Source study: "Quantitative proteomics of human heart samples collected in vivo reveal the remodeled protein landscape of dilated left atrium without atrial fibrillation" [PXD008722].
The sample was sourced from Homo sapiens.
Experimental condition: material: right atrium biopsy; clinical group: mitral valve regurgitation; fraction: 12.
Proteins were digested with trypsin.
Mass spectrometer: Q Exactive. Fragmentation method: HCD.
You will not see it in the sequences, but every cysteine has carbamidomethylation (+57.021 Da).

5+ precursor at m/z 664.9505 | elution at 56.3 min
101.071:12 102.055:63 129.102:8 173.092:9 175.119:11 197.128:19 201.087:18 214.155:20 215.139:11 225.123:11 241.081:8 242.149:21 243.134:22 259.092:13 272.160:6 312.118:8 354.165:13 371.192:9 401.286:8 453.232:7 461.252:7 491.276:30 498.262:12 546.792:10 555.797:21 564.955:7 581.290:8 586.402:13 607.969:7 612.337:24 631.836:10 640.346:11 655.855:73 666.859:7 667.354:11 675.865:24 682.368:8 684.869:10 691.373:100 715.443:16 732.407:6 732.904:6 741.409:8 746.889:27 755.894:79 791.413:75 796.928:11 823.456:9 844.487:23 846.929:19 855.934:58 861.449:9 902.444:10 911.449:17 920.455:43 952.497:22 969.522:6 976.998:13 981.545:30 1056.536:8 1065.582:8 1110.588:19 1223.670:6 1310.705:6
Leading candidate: QLEVEKLELQSALEEAEASLEHEEGKILR
Probability: 99%
Could also be: none
PTMs: none
Elemental formula: C143H238N38O52
Theoretical neutral mass: 3319.7147 Da
Error: +0.4 ppm
Bonds covered: 18 of 28
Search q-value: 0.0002
Observed mass: 3319.716 Da
Ion assignments:
ion	m/z
y1	175.12
y3	401.29
y5	586.40
y6	715.44
y7	844.49
y8	981.55
y8²⁺	491.28
y9	1110.59
y9²⁺	555.80
y10	1223.67
y10²⁺	612.34
y11	1310.71
y11²⁺	655.86
y12²⁺	691.37
y12³⁺	461.25
y13²⁺	755.89
y14²⁺	791.41
y15²⁺	855.93
y16²⁺	920.46
y17²⁺	977.00
b2	242.15
b3	371.19
b8	969.52
b12²⁺	684.87
b13²⁺	741.41
y9-H2O²⁺	546.79
y12-H2O²⁺	682.37
y13-H2O²⁺	746.89
y15-H2O²⁺	846.93
y16-H2O²⁺	911.45
b2-NH3	225.12
b3-NH3	354.17
b4-NH3	453.23
b5-H2O	581.29
b7-NH3	823.46
b8-NH3	952.50
b9-NH3	1065.58
b11-H2O²⁺	640.35
b12-H2O²⁺	675.87
b13-H2O²⁺	732.41
b13-NH3²⁺	732.90
b14-H2O²⁺	796.93
b15-H2O²⁺	861.45
a1	101.07
a2	214.16
internal-EA-CO	173.09
internal-EA	201.09
internal-LE-CO	215.14
internal-EE-H2O	241.08
internal-LE	243.13
internal-EE	259.09
internal-SAL	272.16
Imm-E	102.06